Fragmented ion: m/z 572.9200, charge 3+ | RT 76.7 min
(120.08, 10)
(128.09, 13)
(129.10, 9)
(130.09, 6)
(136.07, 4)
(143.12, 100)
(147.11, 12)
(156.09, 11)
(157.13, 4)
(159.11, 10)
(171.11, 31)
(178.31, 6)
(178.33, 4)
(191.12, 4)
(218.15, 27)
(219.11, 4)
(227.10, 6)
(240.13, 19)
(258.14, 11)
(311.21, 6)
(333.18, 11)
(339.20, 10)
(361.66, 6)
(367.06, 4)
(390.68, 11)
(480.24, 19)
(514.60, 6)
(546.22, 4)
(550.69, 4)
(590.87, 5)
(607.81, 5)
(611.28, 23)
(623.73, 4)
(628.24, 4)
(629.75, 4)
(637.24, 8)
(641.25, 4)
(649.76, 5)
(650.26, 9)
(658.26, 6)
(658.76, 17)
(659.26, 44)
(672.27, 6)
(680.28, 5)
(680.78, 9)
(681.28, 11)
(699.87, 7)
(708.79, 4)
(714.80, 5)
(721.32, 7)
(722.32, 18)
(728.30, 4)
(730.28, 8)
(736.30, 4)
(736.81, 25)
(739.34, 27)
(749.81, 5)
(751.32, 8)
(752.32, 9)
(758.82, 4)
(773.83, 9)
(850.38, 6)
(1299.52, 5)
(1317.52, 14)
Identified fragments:
143.12,a2
171.11,b2
218.15,y2
739.34,y6
611.28,y5
480.24,y4
240.13,b3-H2O
722.32,y6-NH3
147.11,y1
333.18,y3
681.28,y11++ iso1
258.14,b3
339.20,b4-H2O
120.08,imm(F)
129.10,y1-H2O
773.83,y13++
680.78,y11++
850.38,y7-NH3
361.66,y6-NH3++
130.09,y1-NH3
623.73,y10-NH3++
Shortlist:
  AVSVPELTQQMFDAK with an iron(III) ion in place of three protons (+52.911 Da) (unlocalised) (highly likely, 90%)
Precursor neutral mass: 1715.738 Da

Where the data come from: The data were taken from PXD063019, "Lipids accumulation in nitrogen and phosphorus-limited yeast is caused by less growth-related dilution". The study covers Yarrowia lipolytica and Rhodotorula toruloides. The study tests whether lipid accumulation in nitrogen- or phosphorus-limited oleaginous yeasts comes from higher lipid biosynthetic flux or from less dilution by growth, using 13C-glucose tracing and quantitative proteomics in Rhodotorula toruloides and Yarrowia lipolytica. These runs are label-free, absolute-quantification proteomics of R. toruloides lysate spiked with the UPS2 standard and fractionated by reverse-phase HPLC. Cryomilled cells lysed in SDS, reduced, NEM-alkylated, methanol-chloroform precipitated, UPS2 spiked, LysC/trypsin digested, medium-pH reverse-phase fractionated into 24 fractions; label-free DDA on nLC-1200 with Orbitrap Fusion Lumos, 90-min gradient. Experimental condition: strain: IFO0880; material: cells; method: label-free data-dependent acquisition, Orbitrap Fusion Lumos. Proteins were subjected to digestion with trypsin. The fragments were produced by HCD.